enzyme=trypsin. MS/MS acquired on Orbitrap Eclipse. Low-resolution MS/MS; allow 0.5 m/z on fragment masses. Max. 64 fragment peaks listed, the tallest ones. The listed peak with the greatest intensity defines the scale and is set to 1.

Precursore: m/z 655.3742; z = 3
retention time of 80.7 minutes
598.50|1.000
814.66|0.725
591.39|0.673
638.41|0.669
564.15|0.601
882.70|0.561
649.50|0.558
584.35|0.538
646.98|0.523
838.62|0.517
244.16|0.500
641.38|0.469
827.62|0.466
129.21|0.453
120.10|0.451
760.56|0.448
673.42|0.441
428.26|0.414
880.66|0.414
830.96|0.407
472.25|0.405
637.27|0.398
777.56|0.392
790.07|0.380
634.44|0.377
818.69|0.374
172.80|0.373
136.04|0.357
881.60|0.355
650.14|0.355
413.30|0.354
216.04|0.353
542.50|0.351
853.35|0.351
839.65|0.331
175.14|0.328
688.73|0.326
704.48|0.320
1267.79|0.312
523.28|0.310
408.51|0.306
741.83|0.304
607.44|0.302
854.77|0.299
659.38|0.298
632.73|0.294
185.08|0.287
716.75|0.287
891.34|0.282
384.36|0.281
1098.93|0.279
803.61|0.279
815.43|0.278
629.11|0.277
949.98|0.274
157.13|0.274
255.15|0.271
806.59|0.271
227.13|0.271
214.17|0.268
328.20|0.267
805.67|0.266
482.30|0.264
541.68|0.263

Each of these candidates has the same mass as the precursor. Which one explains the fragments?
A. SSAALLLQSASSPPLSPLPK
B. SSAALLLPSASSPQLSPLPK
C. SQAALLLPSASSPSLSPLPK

Answer C: SQAALLLPSASSPSLSPLPK.

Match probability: 99%
Peaks accounted for: 216.04 (b2) | 227.13 (y2-NH3) | 244.16 (y2) | 328.20 (y6(2+)) | 542.50 (y11(2+)) | 564.15 (b12(2+)) | 584.35 (b6) | 634.44 (y13(2+)) | 646.98 (b14-H2O(2+)) | 649.50 (p-H2O(3+)) | 838.62 (y8) | 1267.79 (y13)